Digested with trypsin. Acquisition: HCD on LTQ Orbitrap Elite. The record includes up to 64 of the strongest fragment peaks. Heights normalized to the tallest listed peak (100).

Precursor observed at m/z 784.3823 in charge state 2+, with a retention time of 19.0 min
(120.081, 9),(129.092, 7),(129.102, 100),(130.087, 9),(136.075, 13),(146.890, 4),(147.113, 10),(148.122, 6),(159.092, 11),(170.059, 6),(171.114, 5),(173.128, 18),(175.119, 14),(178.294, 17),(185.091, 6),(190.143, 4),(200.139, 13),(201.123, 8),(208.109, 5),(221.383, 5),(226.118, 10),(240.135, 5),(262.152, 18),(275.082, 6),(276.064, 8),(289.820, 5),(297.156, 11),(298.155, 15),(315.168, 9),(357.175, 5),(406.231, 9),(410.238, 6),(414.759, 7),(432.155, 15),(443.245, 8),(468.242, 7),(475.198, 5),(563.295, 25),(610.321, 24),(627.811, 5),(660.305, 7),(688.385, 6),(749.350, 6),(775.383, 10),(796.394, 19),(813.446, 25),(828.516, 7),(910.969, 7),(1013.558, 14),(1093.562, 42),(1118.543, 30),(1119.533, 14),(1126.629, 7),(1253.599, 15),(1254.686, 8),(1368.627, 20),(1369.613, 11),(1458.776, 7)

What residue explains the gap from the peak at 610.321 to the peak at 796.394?
Subtraction gives 186.073, which matches the residue mass of tryptophan (W) (186.079).

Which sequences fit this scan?
AKDC(cam)PSLWGFGTTK
Estimated probability: 99%
Also possible: none found

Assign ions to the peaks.
120.081 is F immonium; 129.102 is y1-18; 130.087 is y1-17; 147.113 is y1; 159.092 is W immonium; 200.139 is b2; 297.156 is b3-18; 315.168 is b3; 406.231 is y4; 475.198 is b4; 610.321 is y6; 775.383 is prec-18(2+); 796.394 is y7; 1093.562 is y10; 1253.599 is y11; 1368.627 is y12

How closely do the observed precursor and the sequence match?
That is an error of 0.0 ppm, since the calculated m/z is 784.3823.

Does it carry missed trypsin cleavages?
The missed-cleavage count is 1, with no cut after K2.

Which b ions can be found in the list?
b2, b3 and b4.